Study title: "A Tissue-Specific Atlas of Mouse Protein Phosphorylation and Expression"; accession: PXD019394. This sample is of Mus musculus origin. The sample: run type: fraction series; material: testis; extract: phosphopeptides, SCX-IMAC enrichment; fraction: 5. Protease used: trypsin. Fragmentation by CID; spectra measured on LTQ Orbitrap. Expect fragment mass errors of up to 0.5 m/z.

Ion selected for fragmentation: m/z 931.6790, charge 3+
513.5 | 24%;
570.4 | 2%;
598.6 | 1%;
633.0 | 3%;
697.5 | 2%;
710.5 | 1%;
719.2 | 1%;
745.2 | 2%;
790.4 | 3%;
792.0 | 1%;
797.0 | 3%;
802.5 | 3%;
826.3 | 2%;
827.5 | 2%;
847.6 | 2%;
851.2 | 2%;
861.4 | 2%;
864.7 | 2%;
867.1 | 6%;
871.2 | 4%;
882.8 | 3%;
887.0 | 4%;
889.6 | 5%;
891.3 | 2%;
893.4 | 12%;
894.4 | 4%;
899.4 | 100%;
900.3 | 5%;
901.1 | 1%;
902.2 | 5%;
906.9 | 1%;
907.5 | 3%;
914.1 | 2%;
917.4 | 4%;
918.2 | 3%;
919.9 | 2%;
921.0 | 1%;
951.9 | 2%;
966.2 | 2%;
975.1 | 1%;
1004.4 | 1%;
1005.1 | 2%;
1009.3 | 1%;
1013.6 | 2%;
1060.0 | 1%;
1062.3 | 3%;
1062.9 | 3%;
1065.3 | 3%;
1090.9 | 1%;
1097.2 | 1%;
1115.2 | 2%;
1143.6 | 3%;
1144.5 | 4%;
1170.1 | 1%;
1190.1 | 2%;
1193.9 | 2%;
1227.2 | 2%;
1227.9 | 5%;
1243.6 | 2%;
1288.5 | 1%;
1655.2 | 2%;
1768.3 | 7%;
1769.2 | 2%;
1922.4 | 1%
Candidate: [Gln->pyro-Glu]-QASAS[Phospho]YDS[Phospho]EEEEEGLPMSYDEKR - 0.45; else [Gln->pyro-Glu]-QAS[Phospho]ASYDS[Phospho]EEEEEGLPMSYDEKR - 0.35; else [Gln->pyro-Glu]-QASASY[Phospho]DS[Phospho]EEEEEGLPMSYDEKR - 0.10
Positional isomers that this scan does not fully resolve.
Interpreted peaks, assuming the first:
p-H3PO4³⁺: 899.4
y8²⁺: 513.5
y21³⁺: 871.2
y18²⁺: 1143.6
b9-NH3: 1065.3
y17²⁺: 1062.3
y19²⁺: 1227.2